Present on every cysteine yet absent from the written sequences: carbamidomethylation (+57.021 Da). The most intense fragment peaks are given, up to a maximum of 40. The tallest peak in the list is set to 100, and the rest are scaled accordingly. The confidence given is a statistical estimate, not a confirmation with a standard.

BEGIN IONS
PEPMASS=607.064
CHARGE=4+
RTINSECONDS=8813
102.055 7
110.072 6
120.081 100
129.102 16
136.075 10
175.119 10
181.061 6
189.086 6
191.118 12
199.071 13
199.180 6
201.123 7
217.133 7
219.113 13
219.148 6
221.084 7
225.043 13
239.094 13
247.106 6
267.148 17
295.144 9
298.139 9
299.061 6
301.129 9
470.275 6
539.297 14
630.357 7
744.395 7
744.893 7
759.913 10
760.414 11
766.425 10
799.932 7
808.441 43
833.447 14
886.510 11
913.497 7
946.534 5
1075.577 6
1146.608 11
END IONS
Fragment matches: a1 (102.06), immonium F (120.08), y1-H2O (129.10), a2 (189.09), int. FA-CO (191.12), b2-H2O (199.07), int. IS (201.12), int. FA (219.11), int. FF-CO (267.15), int. FF (295.14), b3-H2O (298.14), int. PPFK (470.28), y14^3+ (539.30), y13^2+ (759.91), y13^2+ isotope (760.41), y14-NH3^2+ (799.93), y14^2+ (808.44), y7 (833.45), y8 (946.53), y9 (1075.58), y10 (1146.61)
Proposed peptide: ESVFFAEPPFKAEISSIRENK (good, 90%)
Mods: none
Elemental formula: C111H169N27O34
Matched intensity: 69%
Protein: Ankycorbin (RAI14, Q9P0K7)
Position in protein: 303-323
Residues whose order the peaks leave open: E1-E7, P9-K11, S15-K21

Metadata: Sampled organism(s): Homo sapiens. Experimental condition: strain: HUVEC (primary human umbilical vein endothelial cells); material: endothelial cells; treatment: interleukin 1-beta; extract: nuclear protein fraction; method: label-free DDA, Q Exactive. Digestion: trypsin. Fragmentation used: HCD.